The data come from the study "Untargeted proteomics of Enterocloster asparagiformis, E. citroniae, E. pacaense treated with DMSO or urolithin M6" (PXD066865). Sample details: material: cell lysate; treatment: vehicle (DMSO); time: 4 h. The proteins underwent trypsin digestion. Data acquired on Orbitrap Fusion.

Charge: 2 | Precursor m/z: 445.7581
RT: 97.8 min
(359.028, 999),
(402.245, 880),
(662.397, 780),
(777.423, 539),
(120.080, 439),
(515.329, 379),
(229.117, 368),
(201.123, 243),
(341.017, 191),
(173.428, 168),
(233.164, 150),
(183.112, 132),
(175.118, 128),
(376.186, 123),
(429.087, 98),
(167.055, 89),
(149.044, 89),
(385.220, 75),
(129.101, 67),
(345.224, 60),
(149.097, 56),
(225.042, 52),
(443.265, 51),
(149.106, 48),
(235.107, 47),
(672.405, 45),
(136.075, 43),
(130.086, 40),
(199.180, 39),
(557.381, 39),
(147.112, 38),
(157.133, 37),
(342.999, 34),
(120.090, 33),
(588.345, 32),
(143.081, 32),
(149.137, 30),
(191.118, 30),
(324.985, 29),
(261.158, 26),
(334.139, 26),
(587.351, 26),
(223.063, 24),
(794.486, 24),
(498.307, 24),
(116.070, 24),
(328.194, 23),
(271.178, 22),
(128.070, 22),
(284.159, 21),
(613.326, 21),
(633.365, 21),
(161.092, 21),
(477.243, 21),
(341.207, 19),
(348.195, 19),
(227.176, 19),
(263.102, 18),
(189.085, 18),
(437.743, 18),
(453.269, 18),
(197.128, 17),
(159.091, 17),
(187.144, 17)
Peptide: IDFIGGIR
Assignment confidence: 99%
PTMs: none | Theoretical neutral mass: 889.5022 Da | Precursor error: -0.6 ppm | Cleavages seen: 6 of 7 | Protein: DUF1015 domain-containing protein (CLOSTASPAR_02456, C0CZM9) | Protein positions: 346-353 | Organism: [Clostridium] asparagiforme
Marked peaks:
402.245  y4+
662.397  y6+
777.423  y7+
120.080  imm F
515.329  y5+
229.117  b2+
201.123  a2+
233.164  int FI-CO
175.118  y1+
376.186  b3+
385.220  y4-NH3+
345.224  y3+
235.107  int DF-CO
261.158  int FI
498.307  y5-NH3+
328.194  y3-NH3+
271.178  y2-NH3+
263.102  int DF